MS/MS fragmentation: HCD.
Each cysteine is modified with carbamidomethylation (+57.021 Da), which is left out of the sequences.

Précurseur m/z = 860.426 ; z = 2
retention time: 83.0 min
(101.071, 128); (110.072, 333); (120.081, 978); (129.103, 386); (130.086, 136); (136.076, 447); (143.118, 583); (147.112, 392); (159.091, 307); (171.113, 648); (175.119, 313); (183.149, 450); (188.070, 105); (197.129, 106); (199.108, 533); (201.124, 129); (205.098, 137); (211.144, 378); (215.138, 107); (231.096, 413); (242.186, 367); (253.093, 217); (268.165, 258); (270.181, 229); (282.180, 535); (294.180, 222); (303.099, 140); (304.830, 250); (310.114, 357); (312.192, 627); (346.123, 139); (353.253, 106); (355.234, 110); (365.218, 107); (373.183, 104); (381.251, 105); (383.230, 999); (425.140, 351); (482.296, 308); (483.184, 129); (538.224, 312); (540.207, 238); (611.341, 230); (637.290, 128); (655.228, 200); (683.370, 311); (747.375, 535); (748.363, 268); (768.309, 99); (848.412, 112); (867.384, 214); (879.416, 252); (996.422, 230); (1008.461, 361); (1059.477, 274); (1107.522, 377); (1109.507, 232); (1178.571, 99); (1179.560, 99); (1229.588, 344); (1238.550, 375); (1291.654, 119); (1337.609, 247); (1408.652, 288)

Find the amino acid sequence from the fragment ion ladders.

The 2+ precursor ion, m/z 860.426, has neutral mass 1718.837 Da.

y series, C-terminal end first, starting from the mass of water plus a proton (19.018):
y2 231.096: +212.078 = perhaps D + P (order unknown)
y3 346.123: +115.027 = D
y4 483.184: +137.061 = H
y5 540.207: +57.023 = G
y6 655.228: +115.021 = D
y7 768.309: +113.081 = L/I
y8 867.384: +99.075 = V
y9 996.422: +129.038 = E
y10 1109.507: +113.085 = L/I
y11 1238.550: +129.043 = E
y12 1337.609: +99.059 = V
y13 1408.652: +71.043 = A
From the last y ion up to MH+: 311.19 = residues not identified by this step

We read the b series from the N-terminus, starting from a proton (1.007):
b2 199.108: +198.101 = perhaps P + T (order unknown)
b3 312.192: +113.084 = L/I
b4 383.230: +71.038 = A
b5 482.296: +99.066 = V
b6 611.341: +129.045 = E

Reading, N- to C-terminus: [198.101]LAVELEVLDGHD[212.078] (unresolved stretches are given as masses). Mass does not tell L from I, so L stands for either.

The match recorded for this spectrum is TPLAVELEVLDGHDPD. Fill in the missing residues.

TP weighs 198.100, for the gap of 198.101.
PD weighs 212.080, for the gap of 212.078.
Its calculated mass is 1718.836 Da, and the precursor gives 1718.837.

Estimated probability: 99%
Identified fragments:
- 110.072: H immonium
- 171.113: a2
- 199.108: b2
- 231.096: y2
- 282.180: int. PLA
- 294.180: b3-H2O
- 310.114: int. DGH
- 312.192: b3
- 346.123: y3
- 355.234: a4
- 365.218: b4-H2O
- 381.251: int. PLAV
- 383.230: b4
- 425.140: int. DGHD
- 482.296: b5
- 483.184: y4
- 540.207: y5
- 611.341: b6
- 655.228: y6
- 768.309: y7
- 867.384: y8
- 996.422: y9
- 1109.507: y10
- 1238.550: y11
- 1337.609: y12
- 1408.652: y13